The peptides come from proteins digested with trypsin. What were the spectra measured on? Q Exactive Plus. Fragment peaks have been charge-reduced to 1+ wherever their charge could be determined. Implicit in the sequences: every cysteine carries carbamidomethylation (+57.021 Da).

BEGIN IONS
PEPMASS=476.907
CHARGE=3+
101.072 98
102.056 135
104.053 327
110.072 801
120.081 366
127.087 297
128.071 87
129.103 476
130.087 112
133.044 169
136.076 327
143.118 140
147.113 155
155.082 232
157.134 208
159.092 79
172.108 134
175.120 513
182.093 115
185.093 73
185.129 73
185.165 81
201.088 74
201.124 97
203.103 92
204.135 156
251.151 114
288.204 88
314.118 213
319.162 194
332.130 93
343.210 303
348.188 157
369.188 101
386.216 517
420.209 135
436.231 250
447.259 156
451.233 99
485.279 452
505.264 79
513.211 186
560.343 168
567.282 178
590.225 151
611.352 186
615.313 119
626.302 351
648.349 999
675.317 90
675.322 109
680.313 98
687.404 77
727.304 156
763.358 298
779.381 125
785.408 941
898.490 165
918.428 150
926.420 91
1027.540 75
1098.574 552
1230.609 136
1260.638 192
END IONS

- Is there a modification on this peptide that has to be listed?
  No reportable modification.

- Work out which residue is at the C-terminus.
  Arginine (R)

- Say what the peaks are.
  101.07 a1, 102.06 imm. E, 104.05 imm. M, 110.07 imm. H, 136.08 imm. Y, 172.11 a2, 175.12 y1, 182.09 b2-H2O, 201.09 int AE, 251.15 int LH, 314.12 b3-NH3, 332.13 int MAE, 369.19 y3-NH3, 386.22 y3, 451.23 int AELH, 505.26 y8-H2O++, 513.21 b5-H2O, 615.31 y10++, 626.30 b6-H2O, 648.35 y5, 763.36 b7-H2O, 785.41 y6, 898.49 y7, 926.42 b8-H2O, 1027.54 y8, 1098.57 y9

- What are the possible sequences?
  QAMAELHYVPNR - near certain

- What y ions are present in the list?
  y1, y3, y5, y6, y7, y8, y9 and y10.